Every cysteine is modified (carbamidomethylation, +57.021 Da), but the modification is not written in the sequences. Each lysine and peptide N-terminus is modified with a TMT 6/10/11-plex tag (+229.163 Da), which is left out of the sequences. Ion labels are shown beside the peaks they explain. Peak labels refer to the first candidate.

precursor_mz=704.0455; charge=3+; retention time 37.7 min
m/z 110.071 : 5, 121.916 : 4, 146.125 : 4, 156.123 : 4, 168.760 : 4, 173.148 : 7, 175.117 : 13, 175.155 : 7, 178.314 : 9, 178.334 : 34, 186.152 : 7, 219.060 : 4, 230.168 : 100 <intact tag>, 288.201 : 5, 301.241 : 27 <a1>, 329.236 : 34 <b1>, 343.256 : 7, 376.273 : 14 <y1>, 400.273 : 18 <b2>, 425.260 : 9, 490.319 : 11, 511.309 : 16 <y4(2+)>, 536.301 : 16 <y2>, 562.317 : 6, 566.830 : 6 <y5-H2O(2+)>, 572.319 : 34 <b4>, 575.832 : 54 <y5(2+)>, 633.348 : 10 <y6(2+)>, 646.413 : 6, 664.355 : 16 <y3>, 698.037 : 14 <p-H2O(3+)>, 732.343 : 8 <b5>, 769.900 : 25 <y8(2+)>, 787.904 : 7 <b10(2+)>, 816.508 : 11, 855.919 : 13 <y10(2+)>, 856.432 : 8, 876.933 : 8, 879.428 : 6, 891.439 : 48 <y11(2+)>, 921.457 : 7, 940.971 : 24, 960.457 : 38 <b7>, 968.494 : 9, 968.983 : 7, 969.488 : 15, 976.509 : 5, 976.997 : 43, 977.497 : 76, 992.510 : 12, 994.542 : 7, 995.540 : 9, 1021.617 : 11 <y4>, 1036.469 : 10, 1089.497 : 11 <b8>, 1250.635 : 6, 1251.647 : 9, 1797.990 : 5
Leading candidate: VAGDCLDEKQCK (prob. 99%)
Modifications: only the fixed ones; Error: -1.0 ppm; Bonds covered: 10 of 11; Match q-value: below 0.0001; Protein: Leucine-rich repeat-containing protein 59 (LRRC59, Q96AG4); Stretches of unproven order: G3-D4

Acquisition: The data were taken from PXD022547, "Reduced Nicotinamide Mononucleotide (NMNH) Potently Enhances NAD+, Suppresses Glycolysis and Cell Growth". Taxonomy: Homo sapiens. Sample details: material: cultured cells. Peptides were produced with trypsin as the protease. The instrument was Orbitrap Fusion Lumos, and the fragmentation method was HCD.